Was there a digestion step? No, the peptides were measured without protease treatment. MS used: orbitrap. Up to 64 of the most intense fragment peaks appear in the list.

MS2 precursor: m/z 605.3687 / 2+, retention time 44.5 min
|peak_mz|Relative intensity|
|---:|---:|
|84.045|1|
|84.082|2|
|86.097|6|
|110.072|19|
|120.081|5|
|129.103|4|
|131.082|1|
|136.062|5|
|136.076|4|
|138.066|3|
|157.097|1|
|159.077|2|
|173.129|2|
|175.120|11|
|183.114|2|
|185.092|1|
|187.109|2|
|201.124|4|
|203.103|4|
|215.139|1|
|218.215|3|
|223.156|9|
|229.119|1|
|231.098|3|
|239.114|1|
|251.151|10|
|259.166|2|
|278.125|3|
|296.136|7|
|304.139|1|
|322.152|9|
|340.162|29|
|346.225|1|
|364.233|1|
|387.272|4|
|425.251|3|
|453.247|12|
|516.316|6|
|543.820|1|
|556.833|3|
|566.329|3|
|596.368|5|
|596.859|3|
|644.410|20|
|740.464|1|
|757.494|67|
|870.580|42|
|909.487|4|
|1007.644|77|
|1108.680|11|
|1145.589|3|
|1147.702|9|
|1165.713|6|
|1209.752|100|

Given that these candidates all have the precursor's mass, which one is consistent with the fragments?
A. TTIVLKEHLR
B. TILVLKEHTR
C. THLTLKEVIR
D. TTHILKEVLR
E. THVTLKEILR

Choice D, TTHILKEVLR.

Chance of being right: 0.99
Peak annotations: immonium E-H2O at 84.045, immonium K-NH3 at 84.082, immonium L/I at 86.097, immonium H at 110.072, y1+ at 175.120, b2-H2O+ at 185.092, int. EV-CO at 201.124, b2+ at 203.103, int. HI-CO at 223.156, int. EV at 229.119, int. TH at 239.114, int. HI at 251.151, b3-H2O+ at 322.152, b3+ at 340.162, int. HIL at 364.233, y3+ at 387.272, a4+ at 425.251, b4+ at 453.247, y4+ at 516.316, b5+ at 566.329, precursor-H2O++ at 596.368, precursor-NH3++ at 596.859, y5+ at 644.410, y6-NH3+ at 740.464, y6+ at 757.494, y7+ at 870.580, y8+ at 1007.644, y9+ at 1108.680